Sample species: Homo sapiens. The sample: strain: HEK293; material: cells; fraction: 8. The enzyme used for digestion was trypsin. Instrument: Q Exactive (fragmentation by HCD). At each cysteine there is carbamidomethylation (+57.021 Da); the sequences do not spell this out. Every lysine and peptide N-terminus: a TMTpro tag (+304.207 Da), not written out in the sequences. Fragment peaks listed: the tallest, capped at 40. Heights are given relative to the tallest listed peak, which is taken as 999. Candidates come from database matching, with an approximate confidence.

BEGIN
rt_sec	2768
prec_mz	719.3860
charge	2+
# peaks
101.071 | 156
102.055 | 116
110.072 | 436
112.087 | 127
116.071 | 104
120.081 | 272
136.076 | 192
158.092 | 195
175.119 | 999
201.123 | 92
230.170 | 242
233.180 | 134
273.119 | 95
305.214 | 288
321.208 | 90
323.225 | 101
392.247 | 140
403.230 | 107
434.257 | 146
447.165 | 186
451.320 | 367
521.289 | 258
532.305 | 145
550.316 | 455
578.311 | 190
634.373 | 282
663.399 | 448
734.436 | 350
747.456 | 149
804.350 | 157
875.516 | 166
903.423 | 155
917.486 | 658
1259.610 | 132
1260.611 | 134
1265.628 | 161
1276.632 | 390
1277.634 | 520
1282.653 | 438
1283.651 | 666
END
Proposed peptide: TN(+0.98)LLQVCER (very high, 99%)
PTMs: deamidation on N2 | Calculated monoisotopic mass: 1436.7618 Da | Error: -3.0 ppm | Share of listed intensity explained: 34% | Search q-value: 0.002 | Precursor neutral mass: 1436.757 Da | Order not shown by the fragments: T1-N2, V6-E8
Peaks accounted for:
m/z 175.119: y1
m/z 917.486: y7
m/z 305.214: intact tag
m/z 634.373: b3
m/z 521.289: b2
m/z 158.092: y1-NH3
m/z 447.165: y3-NH3
m/z 875.516: b5
m/z 101.071: imm Q
m/z 747.456: b4
m/z 112.087: imm R-NH3
m/z 102.055: imm E